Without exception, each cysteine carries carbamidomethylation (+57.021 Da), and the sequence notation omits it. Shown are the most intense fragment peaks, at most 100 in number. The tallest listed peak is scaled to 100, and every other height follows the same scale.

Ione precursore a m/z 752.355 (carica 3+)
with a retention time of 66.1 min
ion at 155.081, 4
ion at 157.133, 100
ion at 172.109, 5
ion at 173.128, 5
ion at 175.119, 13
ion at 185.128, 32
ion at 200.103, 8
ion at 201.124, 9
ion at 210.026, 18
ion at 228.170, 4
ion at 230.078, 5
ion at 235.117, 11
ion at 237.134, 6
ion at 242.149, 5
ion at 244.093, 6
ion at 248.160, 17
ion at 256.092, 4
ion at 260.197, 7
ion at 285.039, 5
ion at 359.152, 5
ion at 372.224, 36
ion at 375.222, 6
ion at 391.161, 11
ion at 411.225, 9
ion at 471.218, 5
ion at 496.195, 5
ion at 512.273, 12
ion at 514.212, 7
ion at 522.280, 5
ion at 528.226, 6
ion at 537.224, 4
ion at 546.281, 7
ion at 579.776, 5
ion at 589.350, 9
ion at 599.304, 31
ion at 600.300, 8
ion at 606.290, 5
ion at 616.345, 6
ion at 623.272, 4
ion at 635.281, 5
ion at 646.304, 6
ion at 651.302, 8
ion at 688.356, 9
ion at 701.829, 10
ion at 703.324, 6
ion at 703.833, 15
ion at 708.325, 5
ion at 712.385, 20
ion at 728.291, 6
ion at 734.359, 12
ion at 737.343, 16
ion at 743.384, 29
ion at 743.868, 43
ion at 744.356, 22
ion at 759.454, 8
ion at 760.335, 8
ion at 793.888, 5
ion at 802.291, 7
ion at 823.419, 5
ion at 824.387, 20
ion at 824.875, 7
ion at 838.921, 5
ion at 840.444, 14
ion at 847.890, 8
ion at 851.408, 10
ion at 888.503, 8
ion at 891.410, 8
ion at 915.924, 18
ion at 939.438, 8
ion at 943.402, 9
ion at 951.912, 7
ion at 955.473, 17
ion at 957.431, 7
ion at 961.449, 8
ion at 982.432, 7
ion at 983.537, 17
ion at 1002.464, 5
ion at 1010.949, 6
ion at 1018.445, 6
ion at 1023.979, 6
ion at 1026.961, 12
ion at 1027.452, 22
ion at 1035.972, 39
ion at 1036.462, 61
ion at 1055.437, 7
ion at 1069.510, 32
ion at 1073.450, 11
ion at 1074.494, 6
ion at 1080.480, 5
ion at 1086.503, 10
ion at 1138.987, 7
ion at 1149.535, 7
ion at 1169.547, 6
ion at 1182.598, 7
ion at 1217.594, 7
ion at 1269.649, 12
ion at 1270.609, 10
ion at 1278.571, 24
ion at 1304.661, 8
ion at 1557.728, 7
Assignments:
157.133 a2
185.128 b2
242.149 b3
248.160 y2
411.225 y3
471.218 int LNDQ
512.273 y4
528.226 b10-H2O^2
537.224 b10^2
599.304 y5
712.385 y6
823.419 y7-NH3
840.444 y7
847.890 y14^2
891.410 y15^2
955.473 y8
1026.961 y18-H2O^2
1027.452 y18-NH3^2
1035.972 y18^2
1055.437 b10-H2O
1069.510 y9
1073.450 b10
1182.598 y10
1269.649 y11
1557.728 y13
Putative peptide: ALGTMSHCQSLNDQLSTYTK
Reliability: almost certain, 99%
Competing matches: none found
Mods: only the fixed ones | Calculated mass: 2254.0358 Da | Backbone bonds with an ion: 15 of 19 | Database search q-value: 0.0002 | Protein match: Elongation factor Ts, mitochondrial (Tsfm, G3HW62) | Specificity: one end was not made by the enzyme

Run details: Material from Cricetulus griseus was analysed. Conditions of this sample: strain: CHO-K1 (monoclonal antibody producing); material: cells; medium: SFM-II; treatment: 37 °C (no shift). Digest: trypsin. The instrument in this experiment was Orbitrap Eclipse; ions were fragmented by HCD.